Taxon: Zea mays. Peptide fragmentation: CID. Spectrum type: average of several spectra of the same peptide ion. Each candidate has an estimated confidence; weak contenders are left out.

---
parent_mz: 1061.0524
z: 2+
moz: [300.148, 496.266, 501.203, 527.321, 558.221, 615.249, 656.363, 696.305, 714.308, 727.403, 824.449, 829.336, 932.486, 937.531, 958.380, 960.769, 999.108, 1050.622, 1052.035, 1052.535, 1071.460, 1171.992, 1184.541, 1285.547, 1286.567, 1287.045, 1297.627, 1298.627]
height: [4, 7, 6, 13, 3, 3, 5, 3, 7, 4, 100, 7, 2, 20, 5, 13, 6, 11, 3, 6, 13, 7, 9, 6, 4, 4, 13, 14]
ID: AGEGWGGVDEILLPAEPAALR
Estimated confidence: 0.99
Chemical formula: C95H149N25O30; Calculated monoisotopic mass: 2120.0902 Da; Cleavages seen: 13 of 20; Order not shown by the fragments: A1-E3, G4-W5, P17-R21
Labelled peaks: y8 at 824.449, y9 at 937.531, b13 iso1 at 1298.627, y5 at 527.321, b13 at 1297.627, b11 at 1071.460, y10 at 1050.622, b12 at 1184.541, b9 at 829.336, b8 at 714.308, precursor-NH3++ at 1052.535, b5 at 501.203, y6 at 656.363, b10 at 958.380, y7 at 727.403, b7 at 615.249, precursor-H2O++ at 1052.035, b6 at 558.221, b8-H2O at 696.305, y18++ at 932.486